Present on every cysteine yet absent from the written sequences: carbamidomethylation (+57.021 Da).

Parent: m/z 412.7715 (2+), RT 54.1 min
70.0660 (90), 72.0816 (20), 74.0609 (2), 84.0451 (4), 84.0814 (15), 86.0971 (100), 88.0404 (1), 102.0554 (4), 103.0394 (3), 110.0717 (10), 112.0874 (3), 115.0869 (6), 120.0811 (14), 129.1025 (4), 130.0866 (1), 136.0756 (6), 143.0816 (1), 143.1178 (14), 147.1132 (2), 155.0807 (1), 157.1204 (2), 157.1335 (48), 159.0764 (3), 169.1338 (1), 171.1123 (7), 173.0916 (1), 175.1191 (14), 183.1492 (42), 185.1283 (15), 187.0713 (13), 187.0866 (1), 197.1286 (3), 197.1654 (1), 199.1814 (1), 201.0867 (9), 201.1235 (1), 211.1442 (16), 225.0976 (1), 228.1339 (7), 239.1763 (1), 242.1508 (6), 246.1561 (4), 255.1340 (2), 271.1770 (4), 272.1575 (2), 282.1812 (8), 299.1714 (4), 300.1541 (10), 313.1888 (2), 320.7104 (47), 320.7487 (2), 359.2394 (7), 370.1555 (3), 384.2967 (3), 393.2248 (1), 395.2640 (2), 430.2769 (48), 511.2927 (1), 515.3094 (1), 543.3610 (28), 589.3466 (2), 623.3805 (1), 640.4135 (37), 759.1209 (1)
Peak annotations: 175.1191 -> y1 +R; 246.1561 -> y2 +A; 359.2394 -> y3 +L; 430.2769 -> y4 +A; 543.3610 -> y5 +L; 640.4135 -> y6 +P; 320.7104 -> y6++; 185.1283 -> b2 +AL; 282.1812 -> b3 +P; 395.2640 -> b4 +L; 157.1335 -> a2; 183.1492 -> int. LP-CO; 211.1442 -> int. LP; 70.0660 -> imm. P; 86.0971 -> imm. L/I; 112.0874 -> imm. R-NH3
Suggested sequence: ALPLALAR, fair; alternatively AIPIALAR, speculative
These differ only by I and L, which have the same mass.
Observed mass: 823.528 Da

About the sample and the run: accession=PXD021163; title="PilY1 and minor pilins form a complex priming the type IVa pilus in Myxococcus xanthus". Sample species: Myxococcus xanthus DK 1622. The sample: strain: DK1622 derivative. Enzyme used for proteolysis: trypsin. The mass spectrometer used for acquisition was Q Exactive.